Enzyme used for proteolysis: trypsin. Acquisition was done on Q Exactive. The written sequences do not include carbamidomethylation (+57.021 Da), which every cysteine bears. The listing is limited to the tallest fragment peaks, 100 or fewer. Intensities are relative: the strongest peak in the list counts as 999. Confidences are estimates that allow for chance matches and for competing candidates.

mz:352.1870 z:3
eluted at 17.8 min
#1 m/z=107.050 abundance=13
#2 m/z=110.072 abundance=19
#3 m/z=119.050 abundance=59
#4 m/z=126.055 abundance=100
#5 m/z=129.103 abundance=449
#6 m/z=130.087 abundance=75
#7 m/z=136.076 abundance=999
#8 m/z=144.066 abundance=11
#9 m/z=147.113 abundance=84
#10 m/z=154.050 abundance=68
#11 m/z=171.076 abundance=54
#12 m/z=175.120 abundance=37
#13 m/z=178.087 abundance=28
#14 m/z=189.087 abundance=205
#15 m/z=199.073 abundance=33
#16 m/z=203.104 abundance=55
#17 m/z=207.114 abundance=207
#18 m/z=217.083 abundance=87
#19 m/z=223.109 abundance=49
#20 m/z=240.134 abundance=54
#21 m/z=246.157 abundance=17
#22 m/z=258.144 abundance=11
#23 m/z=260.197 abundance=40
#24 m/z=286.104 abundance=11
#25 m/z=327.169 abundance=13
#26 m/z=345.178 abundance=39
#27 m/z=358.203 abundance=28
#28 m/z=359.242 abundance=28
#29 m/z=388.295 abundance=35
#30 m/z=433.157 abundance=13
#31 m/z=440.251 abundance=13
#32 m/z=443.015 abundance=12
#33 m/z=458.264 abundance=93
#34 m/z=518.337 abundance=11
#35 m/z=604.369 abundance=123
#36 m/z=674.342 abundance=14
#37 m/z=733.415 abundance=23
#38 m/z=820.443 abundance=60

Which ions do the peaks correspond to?
147.113	y1
260.197	y2
388.295	y3
604.369	y5
733.415	y6
820.443	y7
129.103	y1-H2O
130.087	y1-NH3
358.203	y6-H2O++
207.114	a2
189.087	SE-CO internal
199.073	SE-H2O internal
217.083	SE internal
240.134	EK-H2O internal
258.144	EK internal
327.169	SEK-H2O internal
345.178	SEK internal
433.157	SESE internal
458.264	SEKI internal
136.076	imm Y

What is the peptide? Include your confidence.
AYSESEKIK
Match confidence: firm

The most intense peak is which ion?
The peak at m/z 136.076 belongs to imm Y, i.e. the immonium ion of tyrosine.